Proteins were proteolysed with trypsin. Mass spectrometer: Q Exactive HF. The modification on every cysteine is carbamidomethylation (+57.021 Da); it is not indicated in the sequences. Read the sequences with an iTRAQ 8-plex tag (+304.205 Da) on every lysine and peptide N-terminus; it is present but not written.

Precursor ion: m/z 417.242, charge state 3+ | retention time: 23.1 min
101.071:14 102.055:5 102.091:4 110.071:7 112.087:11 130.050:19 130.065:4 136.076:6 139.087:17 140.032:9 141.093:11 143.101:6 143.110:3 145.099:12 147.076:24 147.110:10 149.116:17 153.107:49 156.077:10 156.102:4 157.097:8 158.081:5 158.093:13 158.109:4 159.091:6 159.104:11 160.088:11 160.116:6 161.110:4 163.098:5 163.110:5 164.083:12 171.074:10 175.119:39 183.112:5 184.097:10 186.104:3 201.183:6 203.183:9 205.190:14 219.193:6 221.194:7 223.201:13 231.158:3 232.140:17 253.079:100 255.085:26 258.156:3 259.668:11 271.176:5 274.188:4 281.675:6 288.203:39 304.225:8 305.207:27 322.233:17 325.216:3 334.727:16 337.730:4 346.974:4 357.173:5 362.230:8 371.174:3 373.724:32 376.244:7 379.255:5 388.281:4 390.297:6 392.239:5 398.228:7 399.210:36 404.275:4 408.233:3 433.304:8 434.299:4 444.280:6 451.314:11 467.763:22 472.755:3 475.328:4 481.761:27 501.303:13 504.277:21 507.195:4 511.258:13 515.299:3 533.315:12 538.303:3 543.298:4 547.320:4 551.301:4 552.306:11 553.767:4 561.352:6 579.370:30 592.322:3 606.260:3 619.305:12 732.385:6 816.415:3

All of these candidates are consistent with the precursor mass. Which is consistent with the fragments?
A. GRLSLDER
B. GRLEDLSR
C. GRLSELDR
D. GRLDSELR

D, GRLDSELR. How many b and y ions does each candidate match? 6 for A, 6 for B, 6 for C and 10 for D.

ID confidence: confident
What each peak is: 102.055 Imm-E | 112.087 Imm-R-NH3 | 158.093 y1-NH3 | 175.119 y1 | 259.668 b2 2+ | 271.176 y2-NH3 | 288.203 y2 | 362.230 b1 | 373.724 b4 2+ | 408.233 b5-H2O 2+ | 472.755 b6-H2O 2+ | 481.761 b6 2+ | 501.303 b2-NH3 | 504.277 y4 | 538.303 b7 2+ | 619.305 y5 | 732.385 y6